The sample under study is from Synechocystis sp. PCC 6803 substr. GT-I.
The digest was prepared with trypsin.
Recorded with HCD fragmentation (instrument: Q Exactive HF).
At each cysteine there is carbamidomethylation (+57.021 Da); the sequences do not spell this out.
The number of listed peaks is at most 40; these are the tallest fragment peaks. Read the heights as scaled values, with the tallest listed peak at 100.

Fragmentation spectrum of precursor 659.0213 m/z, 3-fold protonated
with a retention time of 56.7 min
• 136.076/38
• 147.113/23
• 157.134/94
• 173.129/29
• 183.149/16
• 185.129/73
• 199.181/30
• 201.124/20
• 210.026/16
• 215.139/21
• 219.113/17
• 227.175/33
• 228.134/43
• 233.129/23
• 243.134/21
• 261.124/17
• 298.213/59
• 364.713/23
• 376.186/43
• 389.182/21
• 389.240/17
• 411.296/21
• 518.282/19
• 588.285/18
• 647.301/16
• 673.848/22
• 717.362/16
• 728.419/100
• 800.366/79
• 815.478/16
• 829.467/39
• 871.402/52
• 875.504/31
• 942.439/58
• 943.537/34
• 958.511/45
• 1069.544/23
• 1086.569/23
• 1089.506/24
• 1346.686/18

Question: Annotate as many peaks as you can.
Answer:
* 147.113 = y1
* 389.240 = y3
* 518.282 = y4
* 728.419 = y6
* 364.713 = y6²⁺
* 829.467 = y7
* 958.511 = y8
* 1086.569 = y9
* 1346.686 = y11
* 673.848 = y11²⁺
* 717.362 = y12²⁺
* 185.129 = b2
* 298.213 = b3
* 411.296 = b4
* 1069.544 = y9-NH3
* 157.134 = a2
* 199.181 = int(II-CO)
* 215.139 = int(IE-CO)
* 227.175 = int(II)
* 233.129 = int(PY-CO)
* 243.134 = int(IE)
* 261.124 = int(PY)
* 389.182 = int(PYQ)
* 136.076 = imm Y

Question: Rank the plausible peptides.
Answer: AIILMSPYQETPIELEK
Confidence: 99%

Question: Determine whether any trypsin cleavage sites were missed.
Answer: No missed cleavages.

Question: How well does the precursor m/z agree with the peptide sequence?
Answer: Error +1.9 ppm vs. calculated m/z 659.0201.

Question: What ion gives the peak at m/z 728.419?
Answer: m/z 728.419 = y6; the last 6 residues (PIELEK), charge 1+.

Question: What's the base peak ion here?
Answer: Assignment for m/z 728.419: y6, i.e. the last 6 residues (PIELEK), charge 1+.